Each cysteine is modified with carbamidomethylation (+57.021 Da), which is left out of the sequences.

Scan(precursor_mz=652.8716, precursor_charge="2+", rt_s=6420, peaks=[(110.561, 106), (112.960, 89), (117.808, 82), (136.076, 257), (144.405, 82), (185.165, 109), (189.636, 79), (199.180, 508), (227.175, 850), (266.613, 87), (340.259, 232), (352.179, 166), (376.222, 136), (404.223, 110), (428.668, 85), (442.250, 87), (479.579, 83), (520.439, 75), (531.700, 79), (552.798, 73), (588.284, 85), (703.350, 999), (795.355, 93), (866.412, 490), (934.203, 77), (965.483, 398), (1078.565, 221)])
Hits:
  ILIEISSRM[+15.9949]AR (confidence 60%)
  another sequence or form (confidence 40%)
Precursor neutral mass: 1303.729 Da
Annotation:
  199.18 a2+
  227.18 b2+
  340.26 b3+
  965.48 y8+
  1078.57 y9+

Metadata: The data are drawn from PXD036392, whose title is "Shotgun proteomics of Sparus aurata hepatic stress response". Derived from Sparus aurata. Liver proteins extracted in urea/thiourea/CHAPS, cleaned up, SP3 digestion with Trypsin/LysC; 500 ng peptides on nanoLC (50 cm C18 EASY-Spray) coupled to Q Exactive, positive-mode DDA top-10 HCD, label-free. The sample: material: liver; trial: net handling; time: 45 days. Enzymatic digestion was performed using trypsin. Data acquired on Q Exactive.